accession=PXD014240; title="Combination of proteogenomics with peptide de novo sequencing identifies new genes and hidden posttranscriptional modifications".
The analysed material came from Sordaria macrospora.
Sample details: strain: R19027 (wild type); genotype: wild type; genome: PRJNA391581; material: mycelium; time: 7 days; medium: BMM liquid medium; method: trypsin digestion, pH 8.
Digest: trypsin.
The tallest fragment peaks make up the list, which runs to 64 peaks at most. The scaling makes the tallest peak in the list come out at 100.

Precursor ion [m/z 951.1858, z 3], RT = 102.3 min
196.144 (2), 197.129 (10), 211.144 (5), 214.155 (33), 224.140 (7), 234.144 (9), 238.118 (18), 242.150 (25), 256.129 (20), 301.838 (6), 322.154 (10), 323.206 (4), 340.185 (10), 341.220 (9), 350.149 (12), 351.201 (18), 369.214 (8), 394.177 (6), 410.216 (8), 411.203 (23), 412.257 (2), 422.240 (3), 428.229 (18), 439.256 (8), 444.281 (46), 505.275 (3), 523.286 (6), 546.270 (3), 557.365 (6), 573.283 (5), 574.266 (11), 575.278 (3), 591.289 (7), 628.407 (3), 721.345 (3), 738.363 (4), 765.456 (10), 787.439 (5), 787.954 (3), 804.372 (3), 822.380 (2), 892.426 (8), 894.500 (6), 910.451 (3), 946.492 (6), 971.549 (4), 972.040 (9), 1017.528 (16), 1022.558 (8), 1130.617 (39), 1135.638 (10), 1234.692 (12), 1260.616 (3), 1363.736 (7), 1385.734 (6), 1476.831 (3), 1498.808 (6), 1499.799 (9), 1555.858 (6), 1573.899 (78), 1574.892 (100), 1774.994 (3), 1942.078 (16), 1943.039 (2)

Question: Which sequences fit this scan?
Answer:
#1 QIWYFTAPASIPIEVIQEHALPLSK (0.99)

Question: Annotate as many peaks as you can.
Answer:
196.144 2 unknown
197.129 10 unknown
211.144 5 internal-IP
214.155 33 a2+
224.140 7 b2-H2O+
234.144 9 y2+
238.118 18 internal-PAS-H2O
242.150 25 b2+
256.129 20 internal-PAS
301.838 6 unknown
322.154 10 internal-WY-CO
323.206 4 unknown
340.185 10 internal-PIE
341.220 9 unknown
350.149 12 internal-WY
351.201 18 unknown
369.214 8 internal-PASI
394.177 6 unknown
410.216 8 b3-H2O+
411.203 23 b3-NH3+
412.257 2 unknown
422.240 3 unknown
428.229 18 b3+
439.256 8 internal-PIEV
444.281 46 y4+
505.275 3 unknown
523.286 6 unknown
546.270 3 unknown
557.365 6 y5+
573.283 5 b4-H2O+
574.266 11 b4-NH3+
575.278 3 unknown
591.289 7 b4+
628.407 3 y6+
721.345 3 b5-NH3+
738.363 4 b5+
765.456 10 y7+
787.439 5 y14++
787.954 3 unknown
804.372 3 unknown
822.380 2 b6-NH3+
892.426 8 b7-H2O+
894.500 6 y8+
910.451 3 b7+
946.492 6 unknown
971.549 4 y18++
972.040 9 unknown
1017.528 16 unknown
1022.558 8 y9+
1130.617 39 unknown
1135.638 10 y10+
1234.692 12 y11+
1260.616 3 b11-H2O+
1363.736 7 y12+
1385.734 6 unknown
1476.831 3 y13+
1498.808 6 unknown
1499.799 9 unknown
1555.858 6 y14-H2O+
1573.899 78 y14+
1574.892 100 y14+ M+1
1774.994 3 unknown
1942.078 16 y18+
1943.039 2 unknown

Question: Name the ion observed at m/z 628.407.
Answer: Ion y6+ is the peak at m/z 628.407: the last 6 residues (ALPLSK), charge 1+.

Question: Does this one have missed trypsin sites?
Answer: No missed sites.